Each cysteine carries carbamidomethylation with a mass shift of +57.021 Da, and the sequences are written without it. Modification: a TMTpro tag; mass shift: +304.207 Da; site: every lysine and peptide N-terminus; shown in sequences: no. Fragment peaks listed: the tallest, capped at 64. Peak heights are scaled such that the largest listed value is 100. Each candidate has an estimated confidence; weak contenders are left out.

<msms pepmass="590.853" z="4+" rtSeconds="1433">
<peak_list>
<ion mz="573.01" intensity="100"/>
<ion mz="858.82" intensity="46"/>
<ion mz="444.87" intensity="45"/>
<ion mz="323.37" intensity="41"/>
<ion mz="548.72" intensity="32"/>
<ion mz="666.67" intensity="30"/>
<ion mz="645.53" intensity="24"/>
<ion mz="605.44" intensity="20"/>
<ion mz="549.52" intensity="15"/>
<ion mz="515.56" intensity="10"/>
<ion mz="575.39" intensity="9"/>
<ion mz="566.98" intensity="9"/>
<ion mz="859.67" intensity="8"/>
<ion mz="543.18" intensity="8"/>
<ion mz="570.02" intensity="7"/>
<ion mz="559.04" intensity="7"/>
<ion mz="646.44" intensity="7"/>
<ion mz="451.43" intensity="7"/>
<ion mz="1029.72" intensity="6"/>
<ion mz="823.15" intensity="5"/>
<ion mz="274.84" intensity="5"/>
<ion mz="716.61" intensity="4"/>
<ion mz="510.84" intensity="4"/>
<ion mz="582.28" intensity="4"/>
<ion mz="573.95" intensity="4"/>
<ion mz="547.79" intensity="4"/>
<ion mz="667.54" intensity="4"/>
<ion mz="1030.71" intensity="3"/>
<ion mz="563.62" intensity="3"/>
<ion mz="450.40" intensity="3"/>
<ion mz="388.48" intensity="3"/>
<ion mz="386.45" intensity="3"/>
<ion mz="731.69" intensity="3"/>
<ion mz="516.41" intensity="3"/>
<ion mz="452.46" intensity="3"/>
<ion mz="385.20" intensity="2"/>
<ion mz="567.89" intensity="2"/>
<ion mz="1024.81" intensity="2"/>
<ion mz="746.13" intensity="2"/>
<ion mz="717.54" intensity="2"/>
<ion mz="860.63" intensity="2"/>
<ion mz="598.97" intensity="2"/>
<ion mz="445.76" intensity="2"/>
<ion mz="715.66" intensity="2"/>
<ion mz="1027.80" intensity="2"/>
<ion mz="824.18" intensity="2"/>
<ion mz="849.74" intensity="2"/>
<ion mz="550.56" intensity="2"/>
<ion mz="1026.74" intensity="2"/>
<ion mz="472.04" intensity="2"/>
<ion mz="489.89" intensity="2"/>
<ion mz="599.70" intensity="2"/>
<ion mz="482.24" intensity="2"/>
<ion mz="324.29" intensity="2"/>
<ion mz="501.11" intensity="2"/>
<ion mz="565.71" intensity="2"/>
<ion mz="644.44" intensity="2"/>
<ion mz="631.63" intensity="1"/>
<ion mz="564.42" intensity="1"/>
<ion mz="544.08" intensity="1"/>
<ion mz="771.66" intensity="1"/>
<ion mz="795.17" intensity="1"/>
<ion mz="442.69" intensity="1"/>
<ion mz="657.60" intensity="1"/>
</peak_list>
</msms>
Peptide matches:
- HSLEQKPTDAPPK [0.99]
Formula: C87[13C]21H177N21[15N]6O30
Intensity explained: 76%
Bonds covered: 7 of 12
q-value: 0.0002
Source protein: HLA class II histocompatibility antigen gamma chain (CD74, P04233)
Species: Homo sapiens
Measured neutral mass: 2359.383 Da
Order not shown by the fragments: H1-E4, P7-D9
Assigned peaks: 274.84 [y2++] | 323.37 [y3++] | 386.45 [b4++] | 444.87 [b6+++] | 450.40 [b5++] | 451.43 [y1+] | 452.46 [y1+ iso1] | 515.56 [y7++] | 548.72 [y2+ or b9+++] | 566.98 [b10-H2O+++] | 573.01 [b10+++] | 605.44 [b11+++ or y11-H2O+++] | 645.53 [y3+] | 646.44 [y3+ iso1] | 666.67 [b6++] | 716.61 [y4+] | 717.54 [y4+ iso1] | 731.69 [y8++] | 823.15 [b9++] | 858.82 [b10++] | 1029.72 [y7+] | 1030.71 [y7+ iso1]

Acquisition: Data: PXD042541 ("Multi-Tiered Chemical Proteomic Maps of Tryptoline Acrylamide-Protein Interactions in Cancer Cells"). Origin (species): Homo sapiens. Sample conditions: strain: Ramos; material: cells. Proteins were subjected to digestion with trypsin. Fragmentation = CID. Low-resolution MS/MS; allow 0.5 m/z on fragment masses.